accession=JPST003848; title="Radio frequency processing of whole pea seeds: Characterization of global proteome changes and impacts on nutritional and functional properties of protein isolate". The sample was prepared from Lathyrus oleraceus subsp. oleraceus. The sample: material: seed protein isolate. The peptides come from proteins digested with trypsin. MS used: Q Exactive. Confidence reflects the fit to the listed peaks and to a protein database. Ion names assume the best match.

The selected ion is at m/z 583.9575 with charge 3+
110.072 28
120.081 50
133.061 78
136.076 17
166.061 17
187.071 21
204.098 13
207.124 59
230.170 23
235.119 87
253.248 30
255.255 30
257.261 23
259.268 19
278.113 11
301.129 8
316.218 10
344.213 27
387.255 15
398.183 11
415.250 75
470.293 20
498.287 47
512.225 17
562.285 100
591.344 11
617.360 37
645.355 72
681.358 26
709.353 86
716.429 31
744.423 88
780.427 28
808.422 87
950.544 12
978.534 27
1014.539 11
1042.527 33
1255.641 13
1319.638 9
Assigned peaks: 110.072 -> immonium H, 120.081 -> immonium F, 133.061 -> y1, 136.076 -> immonium Y, 187.071 -> y2-NH3, 204.098 -> y2, 207.124 -> internal PH-CO, 230.170 -> cleaved tag, 235.119 -> internal PH, 278.113 -> internal YN, 301.129 -> internal HY, 316.218 -> a1, 344.213 -> b1, 387.255 -> a2, 398.183 -> internal PHY, 415.250 -> b2, 498.287 -> b3-CH4SO, 512.225 -> internal PHYN, 562.285 -> b3, 645.355 -> b4-CH4SO, 681.358 -> a4, 709.353 -> b4, 744.423 -> b5-CH4SO, 780.427 -> a5, 808.422 -> b5, 978.534 -> b7-CH4SO, 1014.539 -> a7, 1042.527 -> b7, 1255.641 -> b9-CH4SO, 1319.638 -> b9
Peptide call: (tmt)-NAM(ox)FVPHYNLNAN (confident, 99%)
Mods: a TMT 6/10/11-plex tag on the N-terminus and oxidation on M3; Elemental formula: C75[13C]4H117N20[15N]O22S; Error: -0.0 ppm; Matched intensity: 84%; Bond coverage: 9 of 12; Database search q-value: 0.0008